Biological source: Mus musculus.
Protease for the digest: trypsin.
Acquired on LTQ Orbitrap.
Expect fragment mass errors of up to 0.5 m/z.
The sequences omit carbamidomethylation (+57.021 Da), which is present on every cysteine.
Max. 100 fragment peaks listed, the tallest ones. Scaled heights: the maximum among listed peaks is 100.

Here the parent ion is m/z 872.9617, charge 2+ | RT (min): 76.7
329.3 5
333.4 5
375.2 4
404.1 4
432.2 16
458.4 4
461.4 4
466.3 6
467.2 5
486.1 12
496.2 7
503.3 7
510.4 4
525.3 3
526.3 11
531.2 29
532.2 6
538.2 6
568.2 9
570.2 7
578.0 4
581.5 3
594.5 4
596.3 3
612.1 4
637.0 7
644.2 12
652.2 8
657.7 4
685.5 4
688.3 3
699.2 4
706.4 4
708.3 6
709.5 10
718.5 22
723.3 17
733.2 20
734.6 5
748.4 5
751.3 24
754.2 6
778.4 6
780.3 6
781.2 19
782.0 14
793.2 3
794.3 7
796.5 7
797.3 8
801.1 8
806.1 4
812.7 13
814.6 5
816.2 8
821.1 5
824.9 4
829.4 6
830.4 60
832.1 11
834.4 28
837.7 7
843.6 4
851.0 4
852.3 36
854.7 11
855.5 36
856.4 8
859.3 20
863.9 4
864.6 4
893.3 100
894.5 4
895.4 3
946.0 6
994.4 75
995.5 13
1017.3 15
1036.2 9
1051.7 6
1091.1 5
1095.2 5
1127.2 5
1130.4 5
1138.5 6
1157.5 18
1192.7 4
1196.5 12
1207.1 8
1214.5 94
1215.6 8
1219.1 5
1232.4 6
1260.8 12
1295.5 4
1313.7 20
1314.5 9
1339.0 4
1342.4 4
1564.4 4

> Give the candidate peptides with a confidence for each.
AGGFVVGYTPSGNPIFR[Label:13C(6)]
Estimated confidence: 0.99
Close rivals: none close

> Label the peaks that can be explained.
404.1 a5, 432.2 b5, 503.3 a6, 531.2 b6, 532.2 b6 isotope, 538.2 y4, 570.2 b7-H2O, 652.2 y5, 709.5 y6, 723.3 a8, 733.2 b8-H2O, 751.3 b8, 778.4 y7-H2O, 796.5 y7, 834.4 b9-H2O, 852.3 b9, 893.3 y8, 894.5 y8 isotope, 994.4 y9, 995.5 y9 isotope, 1036.2 b11, 1157.5 y10, 1196.5 y11-H2O, 1214.5 y11, 1215.6 y11 isotope, 1313.7 y12, 1314.5 y12 isotope